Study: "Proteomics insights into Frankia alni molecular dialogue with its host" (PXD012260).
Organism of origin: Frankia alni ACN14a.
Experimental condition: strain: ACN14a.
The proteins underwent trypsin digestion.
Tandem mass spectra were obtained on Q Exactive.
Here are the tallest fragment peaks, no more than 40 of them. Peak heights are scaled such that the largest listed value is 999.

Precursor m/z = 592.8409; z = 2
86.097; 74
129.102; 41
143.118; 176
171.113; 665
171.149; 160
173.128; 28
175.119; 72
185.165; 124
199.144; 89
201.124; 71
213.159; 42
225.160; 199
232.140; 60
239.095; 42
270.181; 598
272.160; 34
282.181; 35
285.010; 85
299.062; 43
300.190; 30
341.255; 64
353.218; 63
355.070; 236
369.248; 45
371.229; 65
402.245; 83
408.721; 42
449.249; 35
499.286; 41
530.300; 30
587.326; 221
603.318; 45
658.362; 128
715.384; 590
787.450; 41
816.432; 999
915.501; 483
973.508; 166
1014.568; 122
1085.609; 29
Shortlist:
* VAVVTGAGQGLGR (99%)
PTMs: none
Precursor mass error: -0.1 ppm
Intensity explained: 81%
Bonds covered: 11 of 12
Species: Frankia alni
Order not fixed by the main ion series: G10-L11
Matched peaks:
86.097  L/I immonium
143.118  a(2)
171.113  b(2)
171.149  int(VV-CO)
173.128  int(VT-CO)
175.119  y(1)
199.144  int(VV)
201.124  int(VT)
232.140  y(2)
270.181  b(3)
282.181  int(VVT-H2O)
300.190  int(VVT)
341.255  a(4)
369.248  b(4)
371.229  int(AVVT)
402.245  y(4)
408.721  y(9)++
449.249  y(10)-H2O++
530.300  y(5)
587.326  y(6)
658.362  y(7)
715.384  y(8)
816.432  y(9)
915.501  y(10)
1014.568  y(11)
1085.609  y(12)